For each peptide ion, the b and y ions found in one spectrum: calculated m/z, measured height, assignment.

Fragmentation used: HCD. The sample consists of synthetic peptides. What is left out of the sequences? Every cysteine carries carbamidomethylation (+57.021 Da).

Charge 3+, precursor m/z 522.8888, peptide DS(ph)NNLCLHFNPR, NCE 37
<peaks>
(175.119, 20) <y1+>
(272.172, 32) <y2+>
(335.675, 54) <y5++>
(386.215, 29) <y3+>
(392.217, 23) <y6++>
(472.232, 39) <y7++>
(528.774, 18) <y8++>
(533.283, 100) <y4+>
(585.795, 8) <y9++>
(670.342, 78) <y5+>
(783.426, 35) <y6+>
(943.457, 24) <y7+>
(1056.541, 2) <y8+>
</peaks>

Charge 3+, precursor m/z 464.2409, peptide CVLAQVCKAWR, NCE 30
<peaks>
(175.119, 17) <y1+>
(260.106, 28) <b2+>
(360.684, 8) <y5++>
(361.198, 10) <y2+>
(373.190, 8) <b3+>
(410.218, 10) <y6++>
(432.235, 20) <y3+>
(444.228, 2) <b4+>
(474.248, 24) <y7++>
(509.766, 70) <y8++>
(560.330, 23) <y4+>
(566.308, 100) <y9++>
(572.286, 6) <b5+>
(615.842, 14) <y10++>
(671.354, 2) <b6+>
(720.361, 55) <y5+>
(819.429, 40) <y6+>
(947.488, 18) <y7+>
(1018.525, 10) <y8+>
</peaks>

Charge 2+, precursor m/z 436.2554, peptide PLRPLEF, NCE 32
<peaks>
(166.086, 90) <y1+>
(211.144, 17) <b2+>
(232.653, 9) <b4++>
(289.195, 23) <b5++>
(295.129, 3) <y2+>
(353.716, 23) <b6++>
(367.245, 46) <b3+>
(464.298, 7) <b4+>
(505.266, 10) <y4+>
(577.382, 70) <b5+>
(661.367, 51) <y5+>
(706.425, 77) <b6+>
(774.451, 100) <y6+>
</peaks>

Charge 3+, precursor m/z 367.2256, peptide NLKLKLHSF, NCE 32
<peaks>
(166.086, 100) <y1+>
(253.118, 41) <y2+>
(390.177, 33) <y3+>
(436.771, 23) <y7++>
(503.261, 14) <y4+>
(631.356, 26) <y5+>
(744.440, 32) <y6+>
</peaks>

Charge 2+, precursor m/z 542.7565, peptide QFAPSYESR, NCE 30
<peaks>
(175.119, 3) <y1+>
(262.151, 16) <y2+>
(276.134, 13) <b2+>
(347.171, 15) <b3+>
(369.674, 62) <y6++>
(391.194, 5) <y3+>
(405.193, 5) <y7++>
(554.257, 11) <y4+>
(641.289, 25) <y5+>
(738.342, 100) <y6+>
(809.379, 51) <y7+>
(956.447, 5) <y8+>
</peaks>

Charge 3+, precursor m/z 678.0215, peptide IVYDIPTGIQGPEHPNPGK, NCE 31
<peaks>
(147.113, 5) <y1+>
(204.134, 2) <y2+>
(213.160, 24) <b2+>
(301.187, 13) <y3+>
(376.223, 2) <b3+>
(415.230, 1) <y4+>
(438.222, 1) <y8++>
(491.250, 15) <b4+>
(512.283, 12) <y5+>
(530.762, 2) <y10++>
(587.304, 2) <y11++>
(604.334, 2) <b5+>
(615.815, 7) <y12++>
(649.342, 4) <y6+>
(666.339, 7) <y13++>
(714.865, 100) <y14++>
(771.407, 14) <y15++>
(828.921, 5) <y16++>
(875.437, 6) <y8+>
(910.452, 20) <y17++>
(932.458, 16) <y9+>
(1060.517, 7) <y10+>
(1173.601, 2) <y11+>
(1230.623, 4) <y12+>
(1331.670, 2) <y13+>
(1428.723, 7) <y14+>
</peaks>

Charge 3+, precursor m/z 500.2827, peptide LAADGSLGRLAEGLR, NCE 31
<peaks>
(175.119, 3) <y1+>
(185.128, 17) <b2+>
(256.166, 1) <b3+>
(345.224, 4) <y3+>
(436.259, 2) <y8++>
(492.801, 2) <y9++>
(536.317, 2) <y10++>
(545.304, 1) <y5+>
(564.828, 42) <y11++>
(622.341, 26) <y12++>
(657.860, 100) <y13++>
(693.378, 57) <y14++>
</peaks>

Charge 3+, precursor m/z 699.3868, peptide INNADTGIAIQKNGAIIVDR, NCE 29
<peaks>
(175.119, 20) <y1+>
(228.134, 54) <b2+>
(290.146, 7) <y2+>
(342.177, 13) <b3+>
(389.214, 10) <y3+>
(413.214, 6) <b4+>
(493.293, 7) <y9++>
(502.298, 23) <y4+>
(528.241, 4) <b5+>
(613.864, 13) <y11++>
(615.382, 17) <y5+>
(649.383, 38) <y12++>
(686.420, 4) <y6+>
(705.925, 13) <y13++>
(734.436, 39) <y14++>
(743.441, 30) <y7+>
(784.960, 55) <y15++>
(842.473, 77) <y16++>
(857.484, 39) <y8+>
(870.432, 4) <b9+>
(877.992, 67) <y17++>
(935.013, 100) <y18++>
(983.516, 26) <b10+>
(985.579, 26) <y9+>
(992.035, 59) <y19++>
(1113.637, 33) <y10+>
(1226.722, 13) <y11+>
(1297.759, 19) <y12+>
</peaks>

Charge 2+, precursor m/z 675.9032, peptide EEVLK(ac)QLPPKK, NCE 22
<peaks>
(147.113, 19) <y1+>
(259.092, 13) <b2+>
(358.161, 10) <b3+>
(372.261, 9) <y3+>
(469.313, 100) <y4+>
(471.245, 5) <b4+>
(546.861, 25) <y9++>
(582.397, 5) <y5+>
(641.350, 4) <b5+>
(710.456, 15) <y6+>
(769.409, 10) <b6+>
(880.561, 20) <y7+>
(882.493, 36) <b7+>
(979.546, 3) <b8+>
(993.646, 17) <y8+>
(1092.714, 10) <y9+>
(1204.694, 5) <b10+>
</peaks>

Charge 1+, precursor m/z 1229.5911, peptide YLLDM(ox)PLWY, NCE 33
<peaks>
(277.155, 67) <b2+>
(368.160, 100) <y2+>
(390.239, 9) <b3+>
(481.245, 8) <y3+>
(505.266, 64) <b4+>
(578.297, 71) <y4+>
(652.301, 35) <b5+>
(725.333, 9) <y5+>
(749.354, 17) <b6+>
(862.438, 17) <b7+>
(1048.517, 9) <b8+>
</peaks>

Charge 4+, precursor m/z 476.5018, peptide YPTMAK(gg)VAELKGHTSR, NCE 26
<peaks>
(175.119, 5) <y1+>
(261.123, 11) <b2+>
(262.151, 2) <y2+>
(279.143, 2) <y5++>
(333.517, 5) <y9+++>
(343.191, 6) <y6++>
(362.171, 2) <b3+>
(363.199, 4) <y3+>
(399.733, 18) <y7++>
(403.697, 8) <b6++>
(447.253, 8) <y11+++>
(453.231, 7) <b7++>
(464.254, 26) <y8++>
(470.932, 14) <y12+++>
(493.212, 3) <b4+>
(499.773, 100) <y9++>
(514.612, 10) <y13+++>
(548.295, 38) <y14+++>
(549.307, 56) <y10++>
(557.279, 15) <y5+>
(564.249, 5) <b5+>
(580.646, 80) <y15+++>
(670.376, 5) <y11++>
(685.374, 7) <y6+>
(705.894, 14) <y12++>
(771.414, 5) <y13++>
(806.387, 5) <b6+>
(821.938, 4) <y14++>
</peaks>

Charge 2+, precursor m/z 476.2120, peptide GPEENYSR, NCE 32
<peaks>
(155.081, 53) <b2+>
(175.119, 13) <y1+>
(262.151, 19) <y2+>
(284.124, 19) <b3+>
(413.167, 3) <b4+>
(425.214, 21) <y3+>
(447.701, 44) <y7++>
(527.210, 1) <b5+>
(539.257, 49) <y4+>
(668.300, 82) <y5+>
(690.273, 4) <b6+>
(797.342, 100) <y6+>
</peaks>

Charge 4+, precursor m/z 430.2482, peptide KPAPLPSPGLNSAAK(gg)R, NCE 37
<peaks>
(175.119, 38) <y1+>
(226.155, 11) <b2+>
(280.169, 8) <y4++>
(297.192, 44) <b3+>
(380.707, 7) <y6++>
(394.245, 39) <b4+>
(417.257, 17) <y2+>
(488.294, 62) <y3+>
(507.329, 100) <b5+>
(514.286, 23) <y9++>
(559.331, 32) <y4+>
(646.363, 38) <y5+>
(691.414, 7) <b7+>
(760.406, 56) <y6+>
(845.488, 4) <b9+>
(873.490, 13) <y7+>
(930.512, 35) <y8+>
(1027.564, 7) <y9+>
</peaks>